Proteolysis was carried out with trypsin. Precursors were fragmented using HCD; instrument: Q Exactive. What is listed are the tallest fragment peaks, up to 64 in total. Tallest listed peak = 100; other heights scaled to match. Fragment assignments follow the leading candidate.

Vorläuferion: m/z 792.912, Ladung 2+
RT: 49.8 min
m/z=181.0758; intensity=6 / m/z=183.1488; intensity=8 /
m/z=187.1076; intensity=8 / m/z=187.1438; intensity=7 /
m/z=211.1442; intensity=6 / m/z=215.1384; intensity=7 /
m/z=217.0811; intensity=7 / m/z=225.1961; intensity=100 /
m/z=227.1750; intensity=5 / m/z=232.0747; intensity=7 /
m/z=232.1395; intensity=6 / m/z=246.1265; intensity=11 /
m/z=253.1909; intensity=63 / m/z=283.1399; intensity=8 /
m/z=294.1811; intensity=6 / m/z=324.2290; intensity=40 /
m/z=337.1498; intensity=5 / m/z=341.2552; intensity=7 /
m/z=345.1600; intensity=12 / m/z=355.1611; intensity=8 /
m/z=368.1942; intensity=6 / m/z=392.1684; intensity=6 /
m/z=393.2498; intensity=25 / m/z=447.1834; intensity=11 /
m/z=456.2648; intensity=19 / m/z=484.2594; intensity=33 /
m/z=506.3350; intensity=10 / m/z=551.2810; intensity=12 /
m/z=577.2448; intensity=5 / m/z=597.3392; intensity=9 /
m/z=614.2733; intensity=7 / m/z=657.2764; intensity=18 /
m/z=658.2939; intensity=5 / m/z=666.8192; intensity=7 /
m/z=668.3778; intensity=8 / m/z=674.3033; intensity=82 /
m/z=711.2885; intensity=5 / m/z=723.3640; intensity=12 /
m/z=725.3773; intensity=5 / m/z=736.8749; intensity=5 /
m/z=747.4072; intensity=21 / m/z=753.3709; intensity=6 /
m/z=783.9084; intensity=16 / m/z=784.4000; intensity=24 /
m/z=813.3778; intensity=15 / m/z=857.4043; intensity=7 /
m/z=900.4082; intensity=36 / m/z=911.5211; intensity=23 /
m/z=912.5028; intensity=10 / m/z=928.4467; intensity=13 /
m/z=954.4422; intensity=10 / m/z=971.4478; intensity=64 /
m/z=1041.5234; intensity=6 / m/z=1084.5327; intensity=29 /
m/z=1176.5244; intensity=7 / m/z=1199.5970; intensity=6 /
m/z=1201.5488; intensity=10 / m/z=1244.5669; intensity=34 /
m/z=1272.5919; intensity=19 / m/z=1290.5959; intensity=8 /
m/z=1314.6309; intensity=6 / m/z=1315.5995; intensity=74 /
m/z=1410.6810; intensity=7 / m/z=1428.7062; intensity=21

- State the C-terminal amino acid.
  R, arginine.

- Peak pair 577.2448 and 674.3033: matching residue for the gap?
  The observed gap, 97.0585, agrees with the residue mass of proline (P), 97.0528.

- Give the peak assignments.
  232.14,y2 +GR
392.17,y3 +C[Carbamidomethyl]
577.24,y5 +GQ
674.30,y6 +P
551.28,y10²⁺
666.82,y12²⁺ +AC[Carbamidomethyl]
723.36,y13²⁺ +L
253.19,b2 +[Delta:H(2)C(2)]-LL
324.23,b3 +A
484.26,b4 +C[Carbamidomethyl]
597.34,b5 +I
668.38,b6 +A
911.52,b8 +SR
456.26,b8²⁺
1410.68,b13
657.28,y6-NH3
813.38,y7-NH3
900.41,y8-NH3
971.45,y9-NH3
1084.53,y10-NH3
1244.57,y11-NH3
1314.63,y12-H2O
1315.60,y12-NH3
658.29,y12-NH3²⁺
1428.71,y13-NH3
225.20,a2
783.91,precursor-H2O²⁺
784.40,precursor-NH3²⁺
232.07,AC[Carbamidomethyl] internal
283.14,PGQ internal
345.16,LAC[Carbamidomethyl] internal

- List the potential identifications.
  {"[Delta:H(2)C(2)]-LLAC[Carbamidomethyl]IASRPGQC[Carbamidomethyl]GR": "90%"}